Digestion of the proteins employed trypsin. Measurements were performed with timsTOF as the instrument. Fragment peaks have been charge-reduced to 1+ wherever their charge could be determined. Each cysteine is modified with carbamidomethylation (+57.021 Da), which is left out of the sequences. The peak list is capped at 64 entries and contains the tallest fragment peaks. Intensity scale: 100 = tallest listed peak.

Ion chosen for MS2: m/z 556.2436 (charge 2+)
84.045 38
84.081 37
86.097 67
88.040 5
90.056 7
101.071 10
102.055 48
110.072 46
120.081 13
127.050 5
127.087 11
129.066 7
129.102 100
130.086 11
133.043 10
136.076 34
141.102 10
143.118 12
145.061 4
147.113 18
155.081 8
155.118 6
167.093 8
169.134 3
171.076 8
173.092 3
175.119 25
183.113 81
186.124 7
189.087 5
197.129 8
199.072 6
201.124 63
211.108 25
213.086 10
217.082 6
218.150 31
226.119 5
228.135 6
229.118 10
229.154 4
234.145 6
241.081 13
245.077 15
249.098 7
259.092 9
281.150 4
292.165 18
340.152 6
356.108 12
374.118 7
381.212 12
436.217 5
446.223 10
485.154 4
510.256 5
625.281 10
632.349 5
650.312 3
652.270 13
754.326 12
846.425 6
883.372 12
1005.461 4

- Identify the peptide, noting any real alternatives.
  EVEEDEYKA [high]

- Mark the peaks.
  84.045 -> imm(E-H2O); 84.081 -> imm(K-NH3); 88.040 -> imm(D); 90.056 -> y1; 102.055 -> a1; 136.076 -> imm(Y); 201.124 -> a2; 211.108 -> b2-H2O; 218.150 -> y2; 229.118 -> b2; 340.152 -> b3-H2O; 356.108 -> int(EED-H2O); 374.118 -> int(EED); 381.212 -> y3; 510.256 -> y4; 625.281 -> y5; 754.326 -> y6; 883.372 -> y7

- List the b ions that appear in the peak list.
  b2.